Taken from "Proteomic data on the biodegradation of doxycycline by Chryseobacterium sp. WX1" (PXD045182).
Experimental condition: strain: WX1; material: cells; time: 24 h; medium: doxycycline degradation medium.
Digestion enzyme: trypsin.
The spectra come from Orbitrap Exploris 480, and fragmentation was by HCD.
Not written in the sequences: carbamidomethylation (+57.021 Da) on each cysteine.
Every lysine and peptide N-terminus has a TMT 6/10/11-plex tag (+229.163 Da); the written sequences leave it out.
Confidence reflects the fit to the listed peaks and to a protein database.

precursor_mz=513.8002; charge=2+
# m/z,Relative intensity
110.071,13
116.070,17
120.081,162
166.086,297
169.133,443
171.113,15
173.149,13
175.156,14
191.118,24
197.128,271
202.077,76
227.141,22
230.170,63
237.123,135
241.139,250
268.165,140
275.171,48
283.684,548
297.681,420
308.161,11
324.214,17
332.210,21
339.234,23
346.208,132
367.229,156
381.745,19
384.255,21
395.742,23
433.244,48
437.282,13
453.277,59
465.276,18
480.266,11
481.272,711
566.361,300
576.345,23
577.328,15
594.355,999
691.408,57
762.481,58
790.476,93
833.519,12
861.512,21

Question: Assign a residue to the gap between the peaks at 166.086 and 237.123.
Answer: Here the gap is 71.037, a match for alanine (A) with its residue mass of 71.037.

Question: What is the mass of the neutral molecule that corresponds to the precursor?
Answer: 1025.586 Da [(m/z − 1.00728) × 2].

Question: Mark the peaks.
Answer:
m/z 166.086: y1 +F
m/z 237.123: y2 +A
m/z 433.244: y4 +PV
m/z 367.229: b1 +H
m/z 481.272: b2 +N
m/z 594.355: b3 +I
m/z 691.408: b4 +P
m/z 346.208: b4++
m/z 790.476: b5 +V
m/z 395.742: b5++
m/z 861.512: b6 +A
m/z 576.345: b3-H2O
m/z 577.328: b3-NH3
m/z 339.234: a1
m/z 453.277: a2
m/z 566.361: a3
m/z 762.481: a5
m/z 833.519: a6
m/z 169.133: int. PV-CO
m/z 171.113: int. VA
m/z 197.128: int. PV
m/z 268.165: int. PVA
m/z 110.071: H immonium
m/z 120.081: F immonium
m/z 230.170: tag ion

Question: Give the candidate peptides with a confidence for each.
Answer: HNIPVAF
Estimated confidence: firm, 99%
Alternatives: none found

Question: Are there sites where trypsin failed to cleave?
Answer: It has none.

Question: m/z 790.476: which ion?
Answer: m/z 790.476 is labelled b5, which refers to the first 5 residues (HNIPV), charge 1+.

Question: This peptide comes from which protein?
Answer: M28 family peptidase (EG352_02025, A0AAD0YT78, Chryseobacterium indologenes), residues 290 to 296 (shared; other genes: 1).